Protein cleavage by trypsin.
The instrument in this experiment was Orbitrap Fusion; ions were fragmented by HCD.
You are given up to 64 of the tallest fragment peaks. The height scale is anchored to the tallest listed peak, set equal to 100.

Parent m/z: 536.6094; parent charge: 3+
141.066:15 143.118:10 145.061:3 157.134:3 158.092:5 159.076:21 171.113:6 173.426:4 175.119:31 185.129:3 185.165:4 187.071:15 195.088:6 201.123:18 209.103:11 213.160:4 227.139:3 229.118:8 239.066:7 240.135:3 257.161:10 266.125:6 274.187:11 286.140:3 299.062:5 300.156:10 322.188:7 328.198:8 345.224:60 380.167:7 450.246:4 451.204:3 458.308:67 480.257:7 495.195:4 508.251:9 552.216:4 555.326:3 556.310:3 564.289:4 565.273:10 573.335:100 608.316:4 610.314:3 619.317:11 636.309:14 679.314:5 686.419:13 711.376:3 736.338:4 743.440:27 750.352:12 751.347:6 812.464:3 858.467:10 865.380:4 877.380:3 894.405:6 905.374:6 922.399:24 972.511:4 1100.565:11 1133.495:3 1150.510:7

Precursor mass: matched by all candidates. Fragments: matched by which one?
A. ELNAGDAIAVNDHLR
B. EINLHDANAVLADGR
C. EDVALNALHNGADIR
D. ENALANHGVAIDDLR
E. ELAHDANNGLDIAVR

Choice E (ELAHDANNGLDIAVR).

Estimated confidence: 99%
Peak annotations: [(143.12, "int(GL-CO)"), (157.13, "int(LA-CO)"), (158.09, "y1-NH3"), (159.08, "int(DA-CO)"), (171.11, "int(GL)"), (175.12, "y1"), (185.13, "int(LA)"), (187.07, "int(DA)"), (201.12, "int(LD-CO)"), (209.10, "int(AH)"), (229.12, "int(LD)"), (257.16, "y2-NH3"), (274.19, "y2"), (286.14, "int(GLD)"), (300.16, "int(DIA)"), (322.19, "int(LAH)"), (328.20, "y3-NH3"), (345.22, "y3"), (458.31, "y4"), (555.33, "y5-H2O"), (556.31, "y5-NH3"), (573.34, "y5"), (686.42, "y6"), (743.44, "y7"), (865.38, "b8"), (894.41, "a9"), (905.37, "b9-NH3"), (922.40, "b9"), (1133.50, "b11-NH3"), (1150.51, "b11")]